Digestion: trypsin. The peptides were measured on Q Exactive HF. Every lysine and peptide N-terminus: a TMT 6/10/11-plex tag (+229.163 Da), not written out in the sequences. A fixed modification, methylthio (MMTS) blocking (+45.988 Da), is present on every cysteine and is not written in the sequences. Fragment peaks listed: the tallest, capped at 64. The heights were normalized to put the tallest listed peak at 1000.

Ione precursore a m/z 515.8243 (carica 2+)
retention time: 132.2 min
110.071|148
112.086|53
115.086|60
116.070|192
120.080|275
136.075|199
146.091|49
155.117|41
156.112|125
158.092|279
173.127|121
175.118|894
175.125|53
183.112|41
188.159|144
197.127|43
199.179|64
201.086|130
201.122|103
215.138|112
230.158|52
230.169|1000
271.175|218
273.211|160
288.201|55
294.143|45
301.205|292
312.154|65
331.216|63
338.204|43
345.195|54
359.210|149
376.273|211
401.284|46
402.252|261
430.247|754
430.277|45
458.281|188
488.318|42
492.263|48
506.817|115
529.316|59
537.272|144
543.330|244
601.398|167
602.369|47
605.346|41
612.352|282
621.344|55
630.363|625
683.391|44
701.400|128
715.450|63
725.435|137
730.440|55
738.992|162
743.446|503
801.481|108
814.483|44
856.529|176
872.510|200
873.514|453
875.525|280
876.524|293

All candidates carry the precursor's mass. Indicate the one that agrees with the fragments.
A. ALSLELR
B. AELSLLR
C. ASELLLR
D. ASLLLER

Option B. The number of matched b and y ions is 6 for A, 12 for B, 8 for C and 4 for D.

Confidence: 0.95
Assigned peaks: 112.086 (immonium R-NH3) | 158.092 (y1-NH3) | 173.127 (internal LS-CO) | 175.118 (y1) | 183.112 (internal LS-H2O) | 201.122 (internal LS) | 230.169 (intact tag) | 271.175 (y2-NH3) | 273.211 (a1) | 288.201 (y2) | 301.205 (b1) | 401.284 (y3) | 402.252 (a2) | 430.247 (b2) | 488.318 (y4) | 506.817 (precursor-H2O²⁺) | 543.330 (b3) | 601.398 (y5) | 602.369 (a4) | 612.352 (b4-H2O) | 630.363 (b4) | 715.450 (a5) | 725.435 (b5-H2O) | 730.440 (y6) | 743.446 (b5) | 856.529 (b6)